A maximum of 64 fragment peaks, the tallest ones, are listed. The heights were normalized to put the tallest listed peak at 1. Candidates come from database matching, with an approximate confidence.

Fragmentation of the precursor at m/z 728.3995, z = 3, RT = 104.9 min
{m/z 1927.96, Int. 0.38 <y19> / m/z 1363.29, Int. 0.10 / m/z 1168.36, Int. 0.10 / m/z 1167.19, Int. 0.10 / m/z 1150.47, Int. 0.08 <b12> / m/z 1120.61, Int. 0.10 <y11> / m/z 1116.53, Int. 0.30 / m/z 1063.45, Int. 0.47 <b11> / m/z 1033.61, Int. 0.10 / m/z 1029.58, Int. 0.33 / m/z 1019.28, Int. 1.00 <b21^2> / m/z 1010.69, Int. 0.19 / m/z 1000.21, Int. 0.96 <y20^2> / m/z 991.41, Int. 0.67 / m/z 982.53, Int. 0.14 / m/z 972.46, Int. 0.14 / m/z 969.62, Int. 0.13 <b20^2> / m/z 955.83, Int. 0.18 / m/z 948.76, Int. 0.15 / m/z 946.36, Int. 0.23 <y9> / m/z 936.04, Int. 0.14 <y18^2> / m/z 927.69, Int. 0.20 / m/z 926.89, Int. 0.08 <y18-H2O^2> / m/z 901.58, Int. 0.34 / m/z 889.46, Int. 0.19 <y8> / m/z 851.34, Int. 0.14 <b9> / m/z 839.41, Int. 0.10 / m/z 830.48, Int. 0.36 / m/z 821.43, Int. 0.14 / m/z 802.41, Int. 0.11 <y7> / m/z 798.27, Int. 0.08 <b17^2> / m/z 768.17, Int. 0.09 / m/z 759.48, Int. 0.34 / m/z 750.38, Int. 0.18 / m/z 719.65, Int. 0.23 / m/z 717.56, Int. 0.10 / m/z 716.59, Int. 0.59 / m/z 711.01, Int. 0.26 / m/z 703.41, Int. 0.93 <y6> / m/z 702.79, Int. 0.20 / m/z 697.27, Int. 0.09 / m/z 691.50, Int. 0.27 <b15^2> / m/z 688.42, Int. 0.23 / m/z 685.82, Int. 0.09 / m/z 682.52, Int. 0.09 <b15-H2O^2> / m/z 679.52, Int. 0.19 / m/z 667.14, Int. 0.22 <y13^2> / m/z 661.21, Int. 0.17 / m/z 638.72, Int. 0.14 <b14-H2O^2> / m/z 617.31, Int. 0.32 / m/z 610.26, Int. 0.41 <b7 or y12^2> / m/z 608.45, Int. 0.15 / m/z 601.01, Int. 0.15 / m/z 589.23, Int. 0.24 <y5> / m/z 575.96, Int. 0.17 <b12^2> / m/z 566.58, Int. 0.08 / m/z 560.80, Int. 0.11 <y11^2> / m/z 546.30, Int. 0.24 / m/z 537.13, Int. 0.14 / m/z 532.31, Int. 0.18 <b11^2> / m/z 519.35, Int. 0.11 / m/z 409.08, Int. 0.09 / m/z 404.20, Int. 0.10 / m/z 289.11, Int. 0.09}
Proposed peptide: AIAGPTVQILVSSGSVNN[Deamidated]NNVK
Confidence: 0.35
Other contenders: AIAGPTVQILVSSGSVNNN[Deamidated]NVK [0.30]; AIAGPTVQILVSSGSVNNNN[Deamidated]VK [0.25]; AIAGPTVQILVSSGSVN[Deamidated]NNNVK [0.05]
Protein: Aciniform spidroin 1A variant 1 (AcSp1A1, A0A8X6WHC4)

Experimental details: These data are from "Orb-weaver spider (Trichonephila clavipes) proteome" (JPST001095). This one is from Trichonephila clavipes. Experimental condition: material: dragline silk. Protein cleavage by trypsin. The instrument in this experiment was LTQ Orbitrap. Fragment m/z values are accurate only to about 0.5.